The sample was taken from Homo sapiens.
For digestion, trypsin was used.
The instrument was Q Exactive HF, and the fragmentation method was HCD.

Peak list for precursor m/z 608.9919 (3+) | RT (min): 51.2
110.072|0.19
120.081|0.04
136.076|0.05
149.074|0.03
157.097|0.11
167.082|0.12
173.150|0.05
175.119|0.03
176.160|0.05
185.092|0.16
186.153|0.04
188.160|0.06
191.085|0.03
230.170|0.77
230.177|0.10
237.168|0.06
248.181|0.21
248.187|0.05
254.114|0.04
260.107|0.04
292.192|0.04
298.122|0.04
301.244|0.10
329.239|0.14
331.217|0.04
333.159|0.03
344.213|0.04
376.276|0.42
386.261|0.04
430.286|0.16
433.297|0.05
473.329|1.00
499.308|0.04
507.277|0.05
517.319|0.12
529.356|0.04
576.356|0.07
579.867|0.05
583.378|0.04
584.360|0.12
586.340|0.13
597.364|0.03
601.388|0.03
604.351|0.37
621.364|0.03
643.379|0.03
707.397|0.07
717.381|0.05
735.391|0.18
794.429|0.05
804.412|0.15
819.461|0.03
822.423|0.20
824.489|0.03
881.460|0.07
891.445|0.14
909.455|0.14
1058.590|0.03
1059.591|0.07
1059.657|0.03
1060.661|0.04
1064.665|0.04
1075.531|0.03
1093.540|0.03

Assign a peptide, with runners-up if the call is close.
#1 [+229.1629]-VTSSMSSPSMQPK[+229.1629] - firm

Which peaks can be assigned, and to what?
157.097 -> int(SP-CO) | 167.082 -> int(SP-H2O) | 185.092 -> int(SP) | 230.170 -> intact tag | 237.168 -> y2^2 | 260.107 -> int(MQ) | 301.244 -> a1 | 329.239 -> b1 | 376.276 -> y1 | 430.286 -> b2 | 473.329 -> y2 | 499.308 -> b3-H2O | 517.319 -> b3 | 576.356 -> a4 | 583.378 -> y3-H2O | 584.360 -> y3-NH3 | 586.340 -> b4-H2O | 601.388 -> y3 | 604.351 -> b4 | 707.397 -> a5 | 717.381 -> b5-H2O | 735.391 -> b5 | 794.429 -> a6 | 804.412 -> b6-H2O | 819.461 -> y5 | 822.423 -> b6 | 881.460 -> a7 | 891.445 -> b7-H2O | 909.455 -> b7 | 1075.531 -> b9-H2O | 1093.540 -> b9

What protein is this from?
Liprin-alpha-1 (PPFIA1, Q13136), residues 1166 to 1178.